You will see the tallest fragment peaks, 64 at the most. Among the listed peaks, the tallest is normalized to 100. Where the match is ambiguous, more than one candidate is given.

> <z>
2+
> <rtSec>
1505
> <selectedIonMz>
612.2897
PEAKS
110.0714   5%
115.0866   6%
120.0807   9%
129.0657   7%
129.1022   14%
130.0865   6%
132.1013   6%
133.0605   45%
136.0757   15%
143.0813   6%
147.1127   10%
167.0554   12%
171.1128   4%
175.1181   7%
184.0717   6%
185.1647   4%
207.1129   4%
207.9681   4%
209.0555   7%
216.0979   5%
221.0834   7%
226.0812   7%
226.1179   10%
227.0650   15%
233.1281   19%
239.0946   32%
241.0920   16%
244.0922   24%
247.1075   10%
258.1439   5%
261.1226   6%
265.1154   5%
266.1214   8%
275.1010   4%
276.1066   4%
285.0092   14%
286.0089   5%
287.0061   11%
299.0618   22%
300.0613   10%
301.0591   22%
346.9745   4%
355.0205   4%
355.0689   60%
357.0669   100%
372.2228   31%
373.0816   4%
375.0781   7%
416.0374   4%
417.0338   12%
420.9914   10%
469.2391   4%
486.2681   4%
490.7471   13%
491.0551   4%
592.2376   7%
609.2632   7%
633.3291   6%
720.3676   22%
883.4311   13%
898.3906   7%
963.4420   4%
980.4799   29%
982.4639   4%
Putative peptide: DQPYSFNPQK
Chance of being right: 99%
Elemental formula: C55H78N14O18 | Calculated monoisotopic mass: 1222.5619 Da | Mass error: +2.4 ppm | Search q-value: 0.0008 | Observed mass: 1222.565 Da
Fragment ions: 147.11 -> y1 +K; 372.22 -> y3 +PQ; 486.27 -> y4 +N; 633.33 -> y5 +F; 720.37 -> y6 +S; 883.43 -> y7 +Y; 980.48 -> y8 +P; 490.75 -> y8^2; 244.09 -> b2 +DQ; 129.10 -> y1-H2O; 130.09 -> y1-NH3; 258.14 -> y2-NH3; 469.24 -> y4-NH3; 963.44 -> y8-NH3; 226.08 -> b2-H2O; 227.07 -> b2-NH3; 216.10 -> a2; 609.26 -> internal-PYSFN; 120.08 -> immonium F; 136.08 -> immonium Y

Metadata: The proteins had been digested by trypsin. Setup: Q Exactive, HCD.